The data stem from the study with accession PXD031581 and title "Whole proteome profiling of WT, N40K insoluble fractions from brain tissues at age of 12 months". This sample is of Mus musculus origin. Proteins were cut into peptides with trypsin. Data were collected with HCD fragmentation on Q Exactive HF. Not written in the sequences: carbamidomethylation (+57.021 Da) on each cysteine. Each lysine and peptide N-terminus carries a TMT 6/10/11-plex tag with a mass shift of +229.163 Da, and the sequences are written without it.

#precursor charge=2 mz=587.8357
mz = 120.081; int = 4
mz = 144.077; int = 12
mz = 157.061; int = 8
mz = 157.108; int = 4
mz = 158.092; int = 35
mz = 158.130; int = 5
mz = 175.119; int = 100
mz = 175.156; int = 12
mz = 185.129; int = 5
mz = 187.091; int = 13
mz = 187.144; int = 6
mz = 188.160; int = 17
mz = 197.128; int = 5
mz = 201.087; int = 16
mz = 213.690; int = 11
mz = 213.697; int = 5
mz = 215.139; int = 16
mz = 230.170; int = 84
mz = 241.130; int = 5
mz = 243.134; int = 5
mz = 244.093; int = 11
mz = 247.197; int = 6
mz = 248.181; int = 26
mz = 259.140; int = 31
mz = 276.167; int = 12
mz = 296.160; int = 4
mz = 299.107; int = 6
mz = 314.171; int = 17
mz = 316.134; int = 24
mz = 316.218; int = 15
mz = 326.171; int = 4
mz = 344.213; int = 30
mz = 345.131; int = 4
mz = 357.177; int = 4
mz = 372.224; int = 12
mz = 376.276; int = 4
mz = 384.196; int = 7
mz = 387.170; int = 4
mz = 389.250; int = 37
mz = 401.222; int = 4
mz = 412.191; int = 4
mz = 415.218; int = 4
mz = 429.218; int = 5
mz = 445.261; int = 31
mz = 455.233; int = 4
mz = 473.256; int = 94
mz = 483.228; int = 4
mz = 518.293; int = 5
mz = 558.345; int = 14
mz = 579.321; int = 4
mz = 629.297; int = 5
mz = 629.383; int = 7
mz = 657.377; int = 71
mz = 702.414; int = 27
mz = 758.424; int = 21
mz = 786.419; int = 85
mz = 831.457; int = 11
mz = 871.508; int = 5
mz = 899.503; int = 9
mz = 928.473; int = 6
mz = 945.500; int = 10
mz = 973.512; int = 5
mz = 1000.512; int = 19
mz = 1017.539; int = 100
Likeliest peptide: NEIAELTR
Estimated probability: 99%
PTMs: only the fixed ones
Calculated monoisotopic mass: 1173.6556 Da
Share of listed intensity explained: 70%
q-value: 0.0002
Species: Mus musculus
Peak assignments: y1-H2O+ 157.108, y1-NH3+ 158.092, y1+ 175.119, int IA 185.129, int LT-CO 187.144, int LT-H2O 197.128, int AE 201.087, int LT 215.139, intact tag 230.170, int EI 243.134, y2-NH3+ 259.140, y2+ 276.167, int EIA-H2O 296.160, int EIA 314.171, a1+ 316.218, b1+ 344.213, y3-NH3+ 372.224, y3+ 389.250, int AELT 415.218, a2+ 445.261, b2+ 473.256, y4+ 518.293, a3+ 558.345, parent-NH3++ 579.321, a4+ 629.383, b4+ 657.377, y6+ 702.414, a5+ 758.424, b5+ 786.419, y7+ 831.457, a6+ 871.508, b6+ 899.503